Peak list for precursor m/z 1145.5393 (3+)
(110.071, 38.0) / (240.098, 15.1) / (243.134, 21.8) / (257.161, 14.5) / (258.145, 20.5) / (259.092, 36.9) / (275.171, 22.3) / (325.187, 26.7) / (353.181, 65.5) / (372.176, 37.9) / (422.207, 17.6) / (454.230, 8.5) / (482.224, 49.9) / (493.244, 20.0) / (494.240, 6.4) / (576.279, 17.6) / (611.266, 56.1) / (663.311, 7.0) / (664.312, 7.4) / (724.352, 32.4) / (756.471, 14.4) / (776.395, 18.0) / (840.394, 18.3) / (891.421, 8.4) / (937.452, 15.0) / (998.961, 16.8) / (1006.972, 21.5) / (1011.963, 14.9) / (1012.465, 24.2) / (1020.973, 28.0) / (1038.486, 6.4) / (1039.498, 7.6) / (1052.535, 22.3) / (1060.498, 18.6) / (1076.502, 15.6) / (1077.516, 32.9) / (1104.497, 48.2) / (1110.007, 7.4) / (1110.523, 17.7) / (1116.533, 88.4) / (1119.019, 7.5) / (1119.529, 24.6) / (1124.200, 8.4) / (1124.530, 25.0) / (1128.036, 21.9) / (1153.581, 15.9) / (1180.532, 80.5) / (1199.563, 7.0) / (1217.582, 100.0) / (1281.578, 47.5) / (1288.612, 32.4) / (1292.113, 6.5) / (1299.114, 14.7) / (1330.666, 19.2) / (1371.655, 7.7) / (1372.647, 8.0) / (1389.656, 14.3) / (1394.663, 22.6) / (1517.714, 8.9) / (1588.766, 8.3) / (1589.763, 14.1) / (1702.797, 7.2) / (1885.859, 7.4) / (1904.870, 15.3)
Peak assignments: [(110.071, "imm H"), (240.098, "b2"), (243.134, "internal IE"), (257.161, "y2-H2O"), (258.145, "y2-NH3"), (259.092, "internal EE"), (275.171, "y2"), (325.187, "a3"), (353.181, "b3"), (372.176, "internal IEE"), (422.207, "y3"), (454.230, "a4"), (482.224, "b4"), (493.244, "y4"), (576.279, "y5-CH4SO"), (611.266, "b5"), (663.311, "y6-CH4SO"), (724.352, "b6"), (776.395, "y7-CH4SO"), (840.394, "y7"), (891.421, "y8-CH4SO"), (1011.963, "b18-H2O 2+"), (1012.465, "b18-NH3 2+"), (1020.973, "b18 2+"), (1076.502, "a9"), (1077.516, "b19 2+"), (1104.497, "b9"), (1116.533, "y10-CH4SO"), (1119.019, "b20-H2O 2+"), (1119.529, "b20-NH3 2+"), (1124.200, "precursor-CH4SO 3+"), (1124.530, "precursor-CH4SO 3+ isotope"), (1128.036, "b20 2+"), (1180.532, "y10"), (1199.563, "b10-H2O"), (1217.582, "b10"), (1281.578, "y11"), (1288.612, "b11"), (1330.666, "y12-CH4SO"), (1371.655, "b12-H2O"), (1372.647, "b12-NH3"), (1389.656, "b12"), (1394.663, "y12"), (1517.714, "b13"), (1588.766, "b14"), (1589.763, "b14 isotope"), (1702.797, "b15"), (1885.859, "b17-H2O")]
Putative peptide: [Gln->pyro-Glu]-QQIEELENHLATQANNSHITPQDLSM[Oxidation]AM[Oxidation]QK
Estimated probability: 99%
Formula: C142H228N42O53S2; Error: +2.4 ppm; Share of listed intensity explained: 86%; Cleavages seen: 19 of 29; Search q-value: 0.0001; Protein: Nucleoporin p58/p45 (NUP58, Q9BVL2); Neutral mass: 3433.596 Da; Stretches of unproven order: Q1-Q2, E7-H9, N16-H18, P21-D23, L24-M26, Q29-K30

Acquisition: Peptides were produced with trypsin as the protease. The method of fragmentation was HCD.